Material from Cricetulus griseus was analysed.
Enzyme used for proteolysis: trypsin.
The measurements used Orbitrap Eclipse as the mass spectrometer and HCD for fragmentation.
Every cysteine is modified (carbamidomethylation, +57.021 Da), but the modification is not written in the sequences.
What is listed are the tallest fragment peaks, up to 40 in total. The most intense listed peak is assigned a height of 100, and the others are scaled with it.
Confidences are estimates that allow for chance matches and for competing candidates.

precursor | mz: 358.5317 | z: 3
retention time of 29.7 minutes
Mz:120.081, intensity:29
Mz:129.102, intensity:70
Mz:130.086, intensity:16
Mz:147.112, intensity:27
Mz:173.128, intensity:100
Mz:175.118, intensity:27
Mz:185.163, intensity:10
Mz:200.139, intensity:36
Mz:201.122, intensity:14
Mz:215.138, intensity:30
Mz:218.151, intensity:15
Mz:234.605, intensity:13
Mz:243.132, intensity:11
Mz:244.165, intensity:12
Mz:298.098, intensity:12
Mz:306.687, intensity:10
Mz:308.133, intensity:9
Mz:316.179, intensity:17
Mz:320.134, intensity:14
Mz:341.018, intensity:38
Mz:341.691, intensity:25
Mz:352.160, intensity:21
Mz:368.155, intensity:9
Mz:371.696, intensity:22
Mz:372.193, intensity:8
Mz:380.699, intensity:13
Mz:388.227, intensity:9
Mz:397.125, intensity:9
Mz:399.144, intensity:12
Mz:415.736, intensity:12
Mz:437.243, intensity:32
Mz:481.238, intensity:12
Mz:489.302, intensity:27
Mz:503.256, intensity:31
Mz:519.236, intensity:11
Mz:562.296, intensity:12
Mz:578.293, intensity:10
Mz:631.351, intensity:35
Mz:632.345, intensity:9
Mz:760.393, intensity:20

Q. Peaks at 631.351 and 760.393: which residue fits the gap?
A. The difference is 129.042, which corresponds to glutamate (E), residue mass 129.043.

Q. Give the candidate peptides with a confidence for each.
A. SLIEKDVNR (0.90)

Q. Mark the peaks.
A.
- 173.128: a2
- 631.351: y5
- 437.243: y7²⁺
- 503.256: y4
- 175.118: y1
- 371.696: y6-H2O²⁺
- 760.393: y6
- 316.179: y5²⁺
- 201.122: b2
- 380.699: y6²⁺
- 388.227: y3